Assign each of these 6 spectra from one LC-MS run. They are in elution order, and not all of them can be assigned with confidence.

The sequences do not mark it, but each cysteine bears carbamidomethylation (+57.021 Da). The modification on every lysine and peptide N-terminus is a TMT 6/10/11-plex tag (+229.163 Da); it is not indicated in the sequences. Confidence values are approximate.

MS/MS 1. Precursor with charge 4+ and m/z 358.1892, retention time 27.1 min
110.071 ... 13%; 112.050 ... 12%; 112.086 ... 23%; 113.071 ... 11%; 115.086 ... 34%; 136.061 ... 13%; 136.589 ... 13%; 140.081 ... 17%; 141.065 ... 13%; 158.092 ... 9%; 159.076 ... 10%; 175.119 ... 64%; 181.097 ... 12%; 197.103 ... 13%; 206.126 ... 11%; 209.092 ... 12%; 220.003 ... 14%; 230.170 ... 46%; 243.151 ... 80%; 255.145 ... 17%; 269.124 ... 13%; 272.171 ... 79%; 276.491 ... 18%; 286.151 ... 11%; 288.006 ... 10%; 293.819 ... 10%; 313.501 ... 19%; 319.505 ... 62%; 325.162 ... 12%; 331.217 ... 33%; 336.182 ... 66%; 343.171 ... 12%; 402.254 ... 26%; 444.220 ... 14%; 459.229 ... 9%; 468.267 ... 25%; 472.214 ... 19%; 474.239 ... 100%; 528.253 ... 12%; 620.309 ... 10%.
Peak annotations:
| m/z | ion |
|---|---|
| 175.119 | y1+ +R |
| 272.171 | y2+ +P |
| 136.589 | y2++ |
| 243.151 | y4++ +GR |
| 336.182 | y6++ +GE |
| 276.491 | y7+++ +R |
| 319.505 | y8+++ +E |
| 474.239 | b2+ +ED |
| 158.092 | y1-NH3+ |
| 255.145 | y2-NH3+ |
| 206.126 | y3-NH3++ |
| 468.267 | y4-NH3+ |
| 331.217 | a1+ |
| 286.151 | internal ER |
| 325.162 | internal ERG-H2O |
| 343.171 | internal ERG |
| 472.214 | internal ERGE |
| 112.086 | imm R-NH3 |
| 230.170 | cleaved tag |
Plausible peptides:
  EDERGEGRPR (confidence 85%)
Molecular formula: C54[13C]4H97N20[15N]O21 | Observed mass: 1428.728 Da

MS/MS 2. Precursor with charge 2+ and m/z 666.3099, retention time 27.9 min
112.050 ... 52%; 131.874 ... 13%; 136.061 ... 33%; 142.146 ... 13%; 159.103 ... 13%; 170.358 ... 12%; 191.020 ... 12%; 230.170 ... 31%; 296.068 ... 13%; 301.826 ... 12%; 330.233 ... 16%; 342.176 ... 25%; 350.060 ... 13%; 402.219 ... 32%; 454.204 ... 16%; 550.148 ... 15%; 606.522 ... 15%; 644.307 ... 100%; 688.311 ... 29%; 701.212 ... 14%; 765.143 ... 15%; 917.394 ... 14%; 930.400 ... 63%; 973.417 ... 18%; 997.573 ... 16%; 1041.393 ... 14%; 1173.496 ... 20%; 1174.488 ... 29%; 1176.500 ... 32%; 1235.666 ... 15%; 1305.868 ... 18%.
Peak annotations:
| m/z | ion |
|---|---|
| 644.307 | y8+ |
| 930.400 | y12+ |
| 402.219 | b2+ +GD |
| 688.311 | b6+ |
| 973.417 | b11+ |
| 342.176 | y3-NH3+ |
| 230.170 | cleaved tag |
Plausible peptides:
  GDGGGDGGGGGPSR (confidence 60%)
Observed mass: 1330.605 Da

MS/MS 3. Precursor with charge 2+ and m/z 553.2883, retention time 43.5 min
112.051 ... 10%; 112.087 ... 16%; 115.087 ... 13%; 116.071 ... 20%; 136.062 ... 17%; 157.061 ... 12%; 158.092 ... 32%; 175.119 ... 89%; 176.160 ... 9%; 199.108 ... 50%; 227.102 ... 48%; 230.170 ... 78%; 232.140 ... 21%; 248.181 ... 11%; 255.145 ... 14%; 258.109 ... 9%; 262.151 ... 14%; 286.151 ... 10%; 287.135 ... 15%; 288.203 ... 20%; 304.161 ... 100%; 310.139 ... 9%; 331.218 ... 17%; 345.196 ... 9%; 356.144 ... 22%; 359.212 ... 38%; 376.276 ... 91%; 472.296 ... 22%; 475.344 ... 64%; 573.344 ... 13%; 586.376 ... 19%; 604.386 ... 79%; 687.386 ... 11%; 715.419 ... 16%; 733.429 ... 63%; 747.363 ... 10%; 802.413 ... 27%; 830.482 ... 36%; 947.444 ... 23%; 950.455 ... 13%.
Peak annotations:
| m/z | ion |
|---|---|
| 175.119 | y1+ +R |
| 304.161 | y2+ +E |
| 747.363 | y6+ |
| 359.212 | b1+ +E |
| 472.296 | b2+ +L |
| 573.344 | b3+ +T |
| 687.386 | b4+ +N |
| 802.413 | b5+ +D |
| 158.092 | y1-NH3+ |
| 286.151 | y2-H2O+ |
| 287.135 | y2-NH3+ |
| 331.218 | a1+ |
| 112.087 | imm R-NH3 |
| 230.170 | cleaved tag |
Plausible peptides:
  ELTNDER (confidence 85%)
Molecular formula: C42[13C]4H77N12[15N]O18 | Observed mass: 1104.562 Da

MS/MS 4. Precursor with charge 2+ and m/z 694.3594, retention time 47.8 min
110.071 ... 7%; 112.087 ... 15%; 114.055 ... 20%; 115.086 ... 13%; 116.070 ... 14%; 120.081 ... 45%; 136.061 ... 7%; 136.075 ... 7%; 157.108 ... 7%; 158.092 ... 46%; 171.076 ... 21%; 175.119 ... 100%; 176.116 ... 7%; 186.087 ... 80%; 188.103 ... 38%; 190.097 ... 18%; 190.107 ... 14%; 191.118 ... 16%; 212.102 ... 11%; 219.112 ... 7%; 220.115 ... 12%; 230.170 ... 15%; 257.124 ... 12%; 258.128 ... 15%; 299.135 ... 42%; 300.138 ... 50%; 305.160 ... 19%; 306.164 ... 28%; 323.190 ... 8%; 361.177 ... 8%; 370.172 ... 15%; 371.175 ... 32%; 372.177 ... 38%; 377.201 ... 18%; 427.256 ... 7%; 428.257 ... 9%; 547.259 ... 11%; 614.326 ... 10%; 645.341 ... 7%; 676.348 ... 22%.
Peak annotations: no assignments
Plausible peptides: unidentified
Observed mass: 1386.704 Da

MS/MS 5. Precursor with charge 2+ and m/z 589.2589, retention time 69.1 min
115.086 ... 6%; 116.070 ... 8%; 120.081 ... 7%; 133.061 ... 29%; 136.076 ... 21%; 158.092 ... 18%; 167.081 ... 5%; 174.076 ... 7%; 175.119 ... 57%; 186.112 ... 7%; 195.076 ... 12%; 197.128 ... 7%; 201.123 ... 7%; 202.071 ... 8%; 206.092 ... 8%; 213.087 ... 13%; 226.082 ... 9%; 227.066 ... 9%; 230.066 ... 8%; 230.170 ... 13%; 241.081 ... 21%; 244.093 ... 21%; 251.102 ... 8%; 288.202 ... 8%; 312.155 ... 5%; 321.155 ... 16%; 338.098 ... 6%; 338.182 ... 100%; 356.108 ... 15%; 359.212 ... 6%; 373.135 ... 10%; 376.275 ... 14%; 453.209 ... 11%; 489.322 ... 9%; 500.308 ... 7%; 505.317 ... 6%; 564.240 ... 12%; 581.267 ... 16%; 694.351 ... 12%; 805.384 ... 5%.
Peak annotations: no assignments
Plausible peptides: none found
Observed mass: 1176.503 Da

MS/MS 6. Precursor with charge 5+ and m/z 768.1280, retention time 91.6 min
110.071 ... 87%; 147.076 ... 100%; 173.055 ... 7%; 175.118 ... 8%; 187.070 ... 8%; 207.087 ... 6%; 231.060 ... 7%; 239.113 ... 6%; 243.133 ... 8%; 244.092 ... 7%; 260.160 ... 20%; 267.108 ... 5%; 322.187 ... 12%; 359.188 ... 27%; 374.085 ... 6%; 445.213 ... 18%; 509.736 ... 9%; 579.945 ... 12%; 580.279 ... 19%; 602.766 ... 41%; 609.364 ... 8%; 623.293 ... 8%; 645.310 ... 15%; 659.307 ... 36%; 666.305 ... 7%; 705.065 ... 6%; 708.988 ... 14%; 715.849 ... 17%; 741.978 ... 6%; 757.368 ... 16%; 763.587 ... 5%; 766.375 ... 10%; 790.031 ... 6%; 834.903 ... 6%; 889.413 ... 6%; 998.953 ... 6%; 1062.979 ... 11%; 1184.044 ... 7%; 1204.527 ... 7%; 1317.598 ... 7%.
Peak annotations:
| m/z | ion |
|---|---|
| 147.076 | y1+ +Q |
| 260.160 | y2+ +L |
| 359.188 | b4++ |
| 889.413 | b6+ +GD |
| 445.213 | b6++ |
| 509.736 | b7++ +E |
| 1204.527 | b9+ +EG |
| 602.766 | b9++ |
| 1317.598 | b10+ +L |
| 659.307 | b10++ |
| 715.849 | b11++ +L |
| 766.375 | b12++ +T |
| 834.903 | b13++ +H |
| 243.133 | y2-NH3+ |
| 757.368 | b5-NH3+ |
| 1062.979 | b17-H3PO4++ |
| 1184.044 | b19-H3PO4++ |
| 173.055 | internal DG |
| 187.070 | internal EG |
| 231.060 | internal DD |
| 239.113 | internal TH |
| 244.092 | internal QD |
| 267.108 | internal EH |
| 110.071 | imm H |
Plausible peptides:
  TRDDGDEEGLLTHS[Phospho]EEELEHSQDTDADDGALQ (confidence 70%)
  TRDDGDEEGLLT[Phospho]HSEEELEHSQDTDADDGALQ (confidence 10%)
Same sequence; the site is what is uncertain.
Observed mass: 3835.604 Da

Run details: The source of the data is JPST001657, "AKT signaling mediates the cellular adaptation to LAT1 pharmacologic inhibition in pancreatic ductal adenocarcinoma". The analysed material came from Homo sapiens. The sample: strain: MIA PaCa-2; material: cells. Protein cleavage by trypsin. The mass spectrometer used for acquisition was Q Exactive.